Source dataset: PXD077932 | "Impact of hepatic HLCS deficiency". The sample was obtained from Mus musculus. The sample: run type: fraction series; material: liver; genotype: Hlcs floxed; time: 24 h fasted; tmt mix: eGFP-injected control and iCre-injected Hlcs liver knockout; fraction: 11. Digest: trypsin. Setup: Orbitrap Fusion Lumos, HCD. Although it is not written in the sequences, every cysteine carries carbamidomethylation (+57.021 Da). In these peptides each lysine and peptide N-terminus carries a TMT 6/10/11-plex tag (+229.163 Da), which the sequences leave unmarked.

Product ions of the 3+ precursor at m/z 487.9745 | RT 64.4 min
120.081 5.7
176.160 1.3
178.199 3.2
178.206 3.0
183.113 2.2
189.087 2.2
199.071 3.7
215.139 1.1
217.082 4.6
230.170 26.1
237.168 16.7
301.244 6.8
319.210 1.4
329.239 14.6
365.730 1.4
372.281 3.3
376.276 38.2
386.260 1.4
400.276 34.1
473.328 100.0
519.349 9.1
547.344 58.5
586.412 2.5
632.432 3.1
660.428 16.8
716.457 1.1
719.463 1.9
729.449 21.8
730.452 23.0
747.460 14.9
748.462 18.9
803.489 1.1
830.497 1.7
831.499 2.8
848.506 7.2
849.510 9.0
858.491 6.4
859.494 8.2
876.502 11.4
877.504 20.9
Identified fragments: 376.28 y1 +K, 473.33 y2 +P, 237.17 y2++, 586.41 y3 +L, 329.24 b1 +V, 400.28 b2 +A, 547.34 b3 +F, 660.43 b4 +I, 747.46 b5 +S, 876.50 b6 +E, 729.45 b5-H2O, 858.49 b6-H2O, 301.24 a1, 372.28 a2, 519.35 a3, 632.43 a4, 719.46 a5, 848.51 a6, 189.09 SE-CO internal, 199.07 SE-H2O internal, 217.08 SE internal, 120.08 imm F, 230.17 whole tag
Best hit: VAFISELPK, probability 99%
Modifications: only the fixed ones | Chemical formula: C64[13C]8H118N12[15N]2O17 | Theoretical neutral mass: 1460.9008 Da | Share of listed intensity explained: 80% | Backbone bonds with an ion: 8 of 8 | From protein: Acyl-coenzyme A synthetase ACSM5, mitochondrial (Acsm5, Q8BGA8) | Protein positions: 552-560 | Taxon: Mus musculus | Neutral mass: 1460.902 Da | Residues the ladder does not order: none